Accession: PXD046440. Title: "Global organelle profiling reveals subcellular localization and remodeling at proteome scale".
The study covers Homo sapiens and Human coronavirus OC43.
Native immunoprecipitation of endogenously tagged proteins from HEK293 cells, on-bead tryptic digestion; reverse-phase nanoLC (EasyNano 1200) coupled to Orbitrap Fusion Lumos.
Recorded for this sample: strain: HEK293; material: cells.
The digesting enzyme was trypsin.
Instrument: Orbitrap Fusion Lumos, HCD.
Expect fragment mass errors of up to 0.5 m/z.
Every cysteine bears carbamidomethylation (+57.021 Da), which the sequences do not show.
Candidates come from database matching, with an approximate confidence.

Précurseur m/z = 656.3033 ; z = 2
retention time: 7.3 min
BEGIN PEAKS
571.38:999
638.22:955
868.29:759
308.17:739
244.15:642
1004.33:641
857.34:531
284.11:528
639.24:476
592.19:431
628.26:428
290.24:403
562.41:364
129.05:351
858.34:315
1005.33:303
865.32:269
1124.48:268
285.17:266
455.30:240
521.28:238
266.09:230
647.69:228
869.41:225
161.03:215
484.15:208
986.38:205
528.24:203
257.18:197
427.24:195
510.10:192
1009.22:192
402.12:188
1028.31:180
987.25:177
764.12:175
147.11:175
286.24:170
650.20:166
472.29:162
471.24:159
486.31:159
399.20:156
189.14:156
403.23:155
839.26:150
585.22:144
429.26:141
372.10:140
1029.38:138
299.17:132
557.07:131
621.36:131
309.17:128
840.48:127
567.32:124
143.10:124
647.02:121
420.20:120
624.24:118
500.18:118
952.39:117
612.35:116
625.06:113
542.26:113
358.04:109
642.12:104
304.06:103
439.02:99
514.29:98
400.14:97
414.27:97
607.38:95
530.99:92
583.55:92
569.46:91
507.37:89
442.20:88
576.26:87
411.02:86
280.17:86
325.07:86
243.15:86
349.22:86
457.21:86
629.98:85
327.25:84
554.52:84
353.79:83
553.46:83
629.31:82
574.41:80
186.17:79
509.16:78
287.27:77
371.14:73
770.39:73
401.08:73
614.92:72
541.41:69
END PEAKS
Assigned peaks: 147.11 is y1; 284.11 is y2; 399.20 is y3; 514.29 is y4; 642.12 is y5; 857.34 is y7; 429.26 is y7(2+); 1004.33 is y8; 571.38 is y9(2+); 628.26 is y10(2+); 308.17 is b3; 455.30 is b4; 542.26 is b5; 129.05 is y1-H2O; 266.09 is y2-H2O; 624.24 is y5-H2O; 986.38 is y8-H2O; 1124.48 is y9-NH3; 143.10 is a2; 280.17 is a3; 427.24 is a4; 858.34 is y7 M+1; 1005.33 is y8 M+1
Assignment: GIHFSQQDDHK
Conf.: 0.90
Next best: none
PTMs: none
Calculated mass: 1310.6004 Da
Mass error: -6.3 ppm
Cleavages seen: 10 of 10
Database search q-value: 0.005
Observed mass: 1310.592 Da